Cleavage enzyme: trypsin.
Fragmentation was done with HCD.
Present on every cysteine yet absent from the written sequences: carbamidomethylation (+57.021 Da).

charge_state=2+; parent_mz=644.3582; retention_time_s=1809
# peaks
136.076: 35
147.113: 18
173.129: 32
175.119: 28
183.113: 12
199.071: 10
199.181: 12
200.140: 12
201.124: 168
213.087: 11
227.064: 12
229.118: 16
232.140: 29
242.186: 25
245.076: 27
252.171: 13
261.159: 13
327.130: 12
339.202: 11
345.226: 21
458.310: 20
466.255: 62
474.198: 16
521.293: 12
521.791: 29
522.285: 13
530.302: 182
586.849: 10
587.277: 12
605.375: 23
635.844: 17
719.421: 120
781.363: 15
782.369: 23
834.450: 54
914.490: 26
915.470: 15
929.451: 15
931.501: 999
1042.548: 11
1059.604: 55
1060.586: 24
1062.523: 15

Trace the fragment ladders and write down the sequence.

The precursor ion (m/z 644.3582, charge 2+) has a neutral mass of 1286.702 Da.

Starting from water plus a proton (19.018), the y series reads from the C-terminus:
y1 175.119: +156.101 = R
y2 232.140: +57.021 = G
y3 345.226: +113.086 = L/I
y4 458.310: +113.084 = L/I
y5 605.375: +147.065 = F
y6 719.421: +114.046 = N
y7 834.450: +115.029 = D
y8 931.501: +97.051 = P
y9 1059.604: +128.103 = K
Subtract the last y ion from the whole peptide (MH+): 228.11 = a gap that could be D + L/I, or E + V, or M + P, or N + N

That gives <228.11>KPDNFLLGR; these steps do not settle the rest. L is written for L/I.

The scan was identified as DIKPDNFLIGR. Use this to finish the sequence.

- DI: calculated 228.111, observed 228.11
The peptide's calculated mass is 1286.698 Da.

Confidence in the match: 0.99
Peak labels:
| m/z | ion |
|---|---|
| 175.12 | y1 |
| 201.12 | a2 |
| 213.09 | internal PD |
| 229.12 | b2 |
| 232.14 | y2 |
| 242.19 | internal IK |
| 261.16 | internal FL |
| 327.13 | internal PDN |
| 339.20 | b3-H2O |
| 345.23 | y3 |
| 458.31 | y4 |
| 466.26 | y8++ |
| 474.20 | internal PDNF |
| 521.29 | y9-H2O++ |
| 521.79 | y9-NH3++ |
| 530.30 | y9++ |
| 586.85 | y10++ |
| 605.38 | y5 |
| 635.84 | prec-NH3++ |
| 719.42 | y6 |
| 834.45 | y7 |
| 931.50 | y8 |
| 1059.60 | y9 |